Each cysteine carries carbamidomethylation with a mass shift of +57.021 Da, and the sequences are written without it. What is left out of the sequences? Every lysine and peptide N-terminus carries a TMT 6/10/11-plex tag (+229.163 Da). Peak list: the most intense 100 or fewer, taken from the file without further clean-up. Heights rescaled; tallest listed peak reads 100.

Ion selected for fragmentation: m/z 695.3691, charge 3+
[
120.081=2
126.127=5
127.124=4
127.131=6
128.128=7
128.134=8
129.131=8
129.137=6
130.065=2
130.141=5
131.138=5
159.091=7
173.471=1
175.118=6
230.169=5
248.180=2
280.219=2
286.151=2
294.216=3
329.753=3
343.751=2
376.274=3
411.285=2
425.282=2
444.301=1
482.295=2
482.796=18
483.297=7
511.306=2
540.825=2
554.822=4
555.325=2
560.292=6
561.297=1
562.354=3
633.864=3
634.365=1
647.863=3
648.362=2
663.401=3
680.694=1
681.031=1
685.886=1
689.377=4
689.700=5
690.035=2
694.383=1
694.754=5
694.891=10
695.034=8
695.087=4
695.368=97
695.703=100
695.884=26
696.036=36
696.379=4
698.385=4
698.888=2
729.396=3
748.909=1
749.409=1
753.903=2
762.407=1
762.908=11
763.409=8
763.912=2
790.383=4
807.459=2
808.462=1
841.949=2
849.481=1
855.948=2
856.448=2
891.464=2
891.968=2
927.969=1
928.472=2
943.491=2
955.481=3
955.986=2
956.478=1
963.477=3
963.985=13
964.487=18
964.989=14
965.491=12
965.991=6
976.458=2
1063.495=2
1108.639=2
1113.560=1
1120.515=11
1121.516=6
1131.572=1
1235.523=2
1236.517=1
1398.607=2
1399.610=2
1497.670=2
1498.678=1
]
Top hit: KVYDGSWTEWAQR
Estimated confidence: 99%
Mods: only the fixed ones
Elemental formula: C90[13C]8H144N22[15N]2O26
Theoretical neutral mass: 2083.0893 Da
Explained intensity: 69%
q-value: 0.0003
Protein: Thiosulfate sulfurtransferase-like protein (CTHT_0048050, G0SAW7)
Location: 326-338
Neutral mass: 2083.085 Da
Order not fixed by the main ion series: none
Fragment assignments: 126.13 [tag reporter] | 127.12 [tag reporter] | 127.13 [tag reporter] | 128.13 [tag reporter] | 128.13 [tag reporter] | 129.13 [tag reporter] | 129.14 [tag reporter] | 130.14 [tag reporter] | 131.14 [tag reporter] | 159.09 [imm W] | 175.12 [y1] | 230.17 [intact tag] | 286.15 [y2-NH3] | 294.22 [b1(2+)] | 343.75 [b2(2+)] | 425.28 [b3(2+)] | 482.80 [b4(2+)] | 483.30 [b4(2+) 13C] | 511.31 [b5(2+)] | 554.82 [b6(2+)] | 555.33 [b6(2+) 13C] | 560.29 [y4] | 561.30 [y4 13C] | 647.86 [b7(2+)] | 648.36 [b7(2+) 13C] | 689.70 [precursor-NH3(3+)] | 690.04 [precursor-NH3(3+) 13C] | 695.37 [precursor(3+)] | 695.70 [precursor(3+) 13C] | 696.04 [precursor(3+) 13C2] | 698.39 [b8(2+)] | 698.89 [b8(2+) 13C] | 753.90 [b9-H2O(2+)] | 762.91 [b9(2+)] | 763.41 [b9(2+) 13C] | 763.91 [b9(2+) 13C2] | 790.38 [y6] | 855.95 [b10(2+)] | 856.45 [b10(2+) 13C] | 891.46 [b11(2+)] | 891.97 [b11(2+) 13C] | 976.46 [y7] | 1063.50 [y8] | 1108.64 [b6] | 1120.52 [y9] | 1121.52 [y9 13C] | 1398.61 [y11] | 1399.61 [y11 13C] | 1497.67 [y12] | 1498.68 [y12 13C]

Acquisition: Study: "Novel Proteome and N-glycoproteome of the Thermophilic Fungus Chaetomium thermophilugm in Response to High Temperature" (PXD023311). The sample material stems from Thermochaetoides thermophila. The peptides come from proteins digested with trypsin. The spectra come from Q Exactive Plus, and fragmentation was by HCD.